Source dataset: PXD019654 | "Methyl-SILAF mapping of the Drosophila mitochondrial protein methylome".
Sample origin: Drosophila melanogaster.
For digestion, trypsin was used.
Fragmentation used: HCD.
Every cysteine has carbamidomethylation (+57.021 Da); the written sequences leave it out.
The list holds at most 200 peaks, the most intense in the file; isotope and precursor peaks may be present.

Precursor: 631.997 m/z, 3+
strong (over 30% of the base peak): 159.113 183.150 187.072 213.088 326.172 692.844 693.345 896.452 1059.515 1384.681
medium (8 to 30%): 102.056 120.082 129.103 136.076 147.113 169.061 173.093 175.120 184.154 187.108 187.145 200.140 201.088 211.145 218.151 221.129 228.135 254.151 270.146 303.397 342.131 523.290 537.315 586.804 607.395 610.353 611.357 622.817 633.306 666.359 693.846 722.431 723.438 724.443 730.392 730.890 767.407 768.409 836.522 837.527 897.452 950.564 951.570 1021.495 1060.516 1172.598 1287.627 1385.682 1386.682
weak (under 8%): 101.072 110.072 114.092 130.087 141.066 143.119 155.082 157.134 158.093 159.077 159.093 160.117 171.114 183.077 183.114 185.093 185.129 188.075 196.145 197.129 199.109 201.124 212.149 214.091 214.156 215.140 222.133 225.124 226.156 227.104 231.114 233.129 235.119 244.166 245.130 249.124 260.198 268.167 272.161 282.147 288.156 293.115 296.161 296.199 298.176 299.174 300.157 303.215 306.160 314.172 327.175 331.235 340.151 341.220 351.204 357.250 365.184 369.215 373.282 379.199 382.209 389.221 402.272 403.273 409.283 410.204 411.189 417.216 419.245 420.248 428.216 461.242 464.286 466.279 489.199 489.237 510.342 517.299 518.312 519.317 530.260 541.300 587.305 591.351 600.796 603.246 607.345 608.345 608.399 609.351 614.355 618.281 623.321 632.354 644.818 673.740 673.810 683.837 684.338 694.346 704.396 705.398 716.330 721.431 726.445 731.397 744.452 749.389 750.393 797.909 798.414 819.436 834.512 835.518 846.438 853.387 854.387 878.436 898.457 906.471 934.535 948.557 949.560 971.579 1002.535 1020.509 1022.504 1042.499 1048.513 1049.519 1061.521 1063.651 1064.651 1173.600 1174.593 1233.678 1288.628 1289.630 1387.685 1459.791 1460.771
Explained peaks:
692.844	y11^2
693.345	y11^2 M+1
187.072	b2
1384.681	y11
1059.515	y8
896.452	y7
326.172	int. IPD
693.846	y11^2 M+2
1385.682	y11 M+1
767.407	y6
175.120	y1
169.061	b2-H2O
1172.598	y9
1060.516	y8 M+1
897.452	y7 M+1
1287.627	y10
136.076	immonium Y
768.409	y6 M+1
537.315	y4
586.804	y9^2
666.359	y5
102.056	a1
1386.682	y11 M+2
587.305	y9^2 M+1
272.161	a3
159.077	a2
300.157	b3
683.837	y11-H2O^2
1173.600	y9 M+1
797.909	y13^2
618.281	int. PDLYE
1288.628	y10 M+1
466.279	y3
1061.521	y8 M+2
489.237	int. PDLY
327.175	int. IPD M+1
749.389	y12^2
694.346	y11^2 M+3
684.338	y11-H2O^2 M+1
1387.685	y11 M+3
303.215	y2
798.414	y13^2 M+1
379.199	b4-H2O
268.167	int. GIP
878.436	y7-H2O
1289.630	y10 M+2
898.457	y7 M+2
530.260	y8^2
607.345	b6
158.093	y1-NH3
188.075	b2 M+1
282.147	b3-H2O
Sequence: EGIPIPDLYETEAYKR (firm, 99%)
Chemical formula: C86H132N20O28; Matched intensity: 38%; Protein match: SD01848p (CPT2, Q8MQY1); Neutral mass: 1892.969 Da; Order not shown by the fragments: E1-G2